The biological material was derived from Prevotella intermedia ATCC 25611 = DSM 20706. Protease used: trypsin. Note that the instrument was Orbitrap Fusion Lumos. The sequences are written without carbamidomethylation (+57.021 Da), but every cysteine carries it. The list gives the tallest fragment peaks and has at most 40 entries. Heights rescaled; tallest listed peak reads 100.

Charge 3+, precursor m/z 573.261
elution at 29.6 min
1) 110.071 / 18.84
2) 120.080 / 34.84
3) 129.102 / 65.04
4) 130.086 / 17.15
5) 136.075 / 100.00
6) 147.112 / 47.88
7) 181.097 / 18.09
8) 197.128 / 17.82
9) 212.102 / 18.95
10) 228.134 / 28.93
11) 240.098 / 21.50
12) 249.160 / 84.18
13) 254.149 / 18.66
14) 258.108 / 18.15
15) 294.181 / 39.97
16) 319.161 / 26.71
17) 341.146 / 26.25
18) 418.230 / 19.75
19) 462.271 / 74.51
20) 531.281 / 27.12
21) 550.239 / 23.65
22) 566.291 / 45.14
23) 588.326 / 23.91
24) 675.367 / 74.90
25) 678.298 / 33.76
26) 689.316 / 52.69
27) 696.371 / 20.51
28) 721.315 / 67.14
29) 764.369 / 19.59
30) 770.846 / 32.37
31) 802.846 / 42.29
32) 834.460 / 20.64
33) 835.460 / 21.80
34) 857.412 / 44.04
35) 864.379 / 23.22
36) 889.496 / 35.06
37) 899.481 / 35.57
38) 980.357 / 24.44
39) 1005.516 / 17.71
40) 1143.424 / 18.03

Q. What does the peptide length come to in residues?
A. Its length is 14 residues.

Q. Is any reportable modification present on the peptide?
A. Yes, the peptide has oxidation on M5.

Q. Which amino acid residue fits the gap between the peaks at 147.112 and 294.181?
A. Difference 147.069, in line with phenylalanine (F) (residue mass 147.068).

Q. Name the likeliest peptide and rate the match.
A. IYCEM(+15.99)THAAYPAFK
Reliability: secure, 99%
Next best: -

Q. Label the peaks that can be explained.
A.
| m/z | ion |
|---|---|
| 136.075 | imm(Y) |
| 249.160 | a2 |
| 462.271 | y4 |
| 721.315 | y12^2 |
| 129.102 | y1-H2O |
| 689.316 | y12-CH4SO^2 |
| 147.112 | y1 |
| 802.846 | y13^2 |
| 294.181 | y2 |
| 120.080 | imm(F) |
| 770.846 | y13-CH4SO^2 |
| 696.371 | y6 |
| 110.071 | imm(H) |
| 1005.516 | y9 |
| 130.086 | y1-NH3 |

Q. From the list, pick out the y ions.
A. y1, y2, y4, y6, y9, y12 and y13.